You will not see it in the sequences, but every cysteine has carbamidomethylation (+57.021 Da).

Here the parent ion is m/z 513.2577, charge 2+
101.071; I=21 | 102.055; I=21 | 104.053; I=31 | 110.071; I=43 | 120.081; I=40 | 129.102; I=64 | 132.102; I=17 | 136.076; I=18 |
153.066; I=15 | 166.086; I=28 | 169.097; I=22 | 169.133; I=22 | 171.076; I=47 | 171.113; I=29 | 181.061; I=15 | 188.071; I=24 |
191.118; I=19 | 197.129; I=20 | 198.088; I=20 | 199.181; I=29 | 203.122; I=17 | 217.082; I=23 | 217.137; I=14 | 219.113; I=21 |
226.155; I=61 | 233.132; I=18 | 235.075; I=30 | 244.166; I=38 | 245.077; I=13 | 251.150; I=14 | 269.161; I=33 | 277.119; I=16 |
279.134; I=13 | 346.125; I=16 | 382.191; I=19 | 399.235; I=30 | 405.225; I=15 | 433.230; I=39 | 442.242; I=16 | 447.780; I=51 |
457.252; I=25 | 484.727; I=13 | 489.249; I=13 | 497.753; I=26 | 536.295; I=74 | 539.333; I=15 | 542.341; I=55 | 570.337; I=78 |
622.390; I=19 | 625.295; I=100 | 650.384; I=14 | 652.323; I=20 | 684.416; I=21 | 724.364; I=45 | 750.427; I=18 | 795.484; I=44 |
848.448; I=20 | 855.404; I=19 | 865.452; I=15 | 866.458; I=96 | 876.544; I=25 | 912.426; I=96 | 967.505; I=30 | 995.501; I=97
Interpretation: IGMVTSRDF
Posterior probability: 0.99
Mods: none; Calculated monoisotopic mass: 1024.5012 Da; Cleavages seen: 5 of 8; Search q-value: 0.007; Residues the ladder does not order: T5-D8
Identified fragments:
m/z 625.295: y5
m/z 912.426: y8
m/z 724.364: y6
m/z 120.081: imm F
m/z 104.053: imm M
m/z 171.113: b2
m/z 166.086: y1
m/z 855.404: y7

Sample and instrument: Organism(s): Caenorhabditis elegans. Experimental condition: strain: syp-4::ha(ie29); gfp::cosa-1(meIs8); genotype: HA-tagged SYP-4, GFP-tagged COSA-1; material: meiotic nuclei from germline; time: young adult (48 hours after L1); medium: peptone-enriched nematode growth medium with E. coli OP50; treatment: bait: anti-HA antibody (SYP-4::HA); extract: anti-HA immunoprecipitation, in-gel digestion. The digestion used chymotrypsin.